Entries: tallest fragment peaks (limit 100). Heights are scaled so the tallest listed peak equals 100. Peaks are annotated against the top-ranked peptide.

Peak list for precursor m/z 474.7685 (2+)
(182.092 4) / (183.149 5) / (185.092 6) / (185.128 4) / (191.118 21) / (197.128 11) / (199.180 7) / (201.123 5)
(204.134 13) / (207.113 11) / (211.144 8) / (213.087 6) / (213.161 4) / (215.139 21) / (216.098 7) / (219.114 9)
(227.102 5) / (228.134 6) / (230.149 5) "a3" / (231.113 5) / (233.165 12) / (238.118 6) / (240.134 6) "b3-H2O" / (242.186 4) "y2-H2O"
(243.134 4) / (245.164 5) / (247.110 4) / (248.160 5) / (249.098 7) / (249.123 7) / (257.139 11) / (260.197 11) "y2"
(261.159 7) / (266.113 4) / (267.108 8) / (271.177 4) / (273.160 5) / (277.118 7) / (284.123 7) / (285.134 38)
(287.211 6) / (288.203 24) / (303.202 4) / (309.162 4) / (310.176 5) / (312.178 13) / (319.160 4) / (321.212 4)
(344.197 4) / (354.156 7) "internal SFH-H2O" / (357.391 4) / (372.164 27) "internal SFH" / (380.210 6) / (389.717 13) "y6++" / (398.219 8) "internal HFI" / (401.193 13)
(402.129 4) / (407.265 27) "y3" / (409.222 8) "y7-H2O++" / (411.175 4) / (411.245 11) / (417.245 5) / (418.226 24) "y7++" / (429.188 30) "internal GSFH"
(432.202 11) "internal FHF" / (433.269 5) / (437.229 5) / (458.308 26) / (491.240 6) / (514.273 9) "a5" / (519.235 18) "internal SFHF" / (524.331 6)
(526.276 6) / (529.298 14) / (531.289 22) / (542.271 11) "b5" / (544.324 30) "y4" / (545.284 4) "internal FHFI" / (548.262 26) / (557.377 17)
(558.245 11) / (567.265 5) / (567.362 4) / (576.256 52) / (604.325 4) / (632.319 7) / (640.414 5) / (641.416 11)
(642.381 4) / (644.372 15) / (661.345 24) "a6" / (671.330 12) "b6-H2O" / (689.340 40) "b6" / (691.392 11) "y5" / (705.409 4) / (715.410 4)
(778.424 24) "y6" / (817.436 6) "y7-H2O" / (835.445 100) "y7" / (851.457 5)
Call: LGSFHFIK
Assignment confidence: very high, 99%
Modifications: none | Precursor mass error: -0.5 ppm | Explained intensity: 41% | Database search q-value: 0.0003 | Protein's organism: Chlorobaculum tepidum | Measured neutral mass: 947.522 Da | Residues whose order the peaks leave open: I7-K8

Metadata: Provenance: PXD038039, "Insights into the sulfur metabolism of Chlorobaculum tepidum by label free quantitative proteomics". This one is from Chlorobaculum tepidum TLS. Conditions of this sample: material: whole cell lysate; time: 40 hours post incubation. Proteins were subjected to digestion with trypsin. These are HCD spectra.